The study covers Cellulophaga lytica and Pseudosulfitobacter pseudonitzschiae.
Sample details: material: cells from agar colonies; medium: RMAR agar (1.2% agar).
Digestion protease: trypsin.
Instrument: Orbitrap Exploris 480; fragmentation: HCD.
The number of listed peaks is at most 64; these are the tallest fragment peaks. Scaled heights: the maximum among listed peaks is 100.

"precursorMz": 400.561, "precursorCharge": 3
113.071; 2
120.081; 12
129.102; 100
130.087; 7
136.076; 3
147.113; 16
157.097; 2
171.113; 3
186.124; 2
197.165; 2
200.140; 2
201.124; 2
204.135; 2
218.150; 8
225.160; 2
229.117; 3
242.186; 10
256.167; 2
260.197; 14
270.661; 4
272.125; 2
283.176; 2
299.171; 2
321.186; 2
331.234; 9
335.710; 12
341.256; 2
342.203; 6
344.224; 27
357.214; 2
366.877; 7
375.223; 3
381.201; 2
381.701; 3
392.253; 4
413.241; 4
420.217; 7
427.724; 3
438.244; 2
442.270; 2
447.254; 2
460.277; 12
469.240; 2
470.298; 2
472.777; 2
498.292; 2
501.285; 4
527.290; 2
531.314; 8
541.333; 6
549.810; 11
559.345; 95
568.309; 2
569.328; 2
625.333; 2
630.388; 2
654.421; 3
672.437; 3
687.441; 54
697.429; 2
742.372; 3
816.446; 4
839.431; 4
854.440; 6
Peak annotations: 129.102: y1-H2O; 130.087: y1-NH3; 147.113: y1; 171.113: a2; 242.186: y2-H2O; 260.197: y2; 357.214: y3-H2O; 366.877: y11+++; 375.223: y3; 472.777: y9++; 501.285: y10++; 531.314: y5; 549.810: y11++; 630.388: y6; 816.446: y8
Best hit: TPGKGEVGVDLK (prob. 0.90)
Chemical formula: C52H90N14O18 | Calculated mass: 1198.6558 Da | Matched intensity: 36% | Backbone bonds with an ion: 9 of 11 | Protein: Outer membrane insertion C-terminal signal (Celly_1643, F0RAC3) | Residues: 198-209 | Taxon: Cellulophaga lytica | Neutral mass: 1198.661 Da | Order taken from the database: G5-E6, G8-V9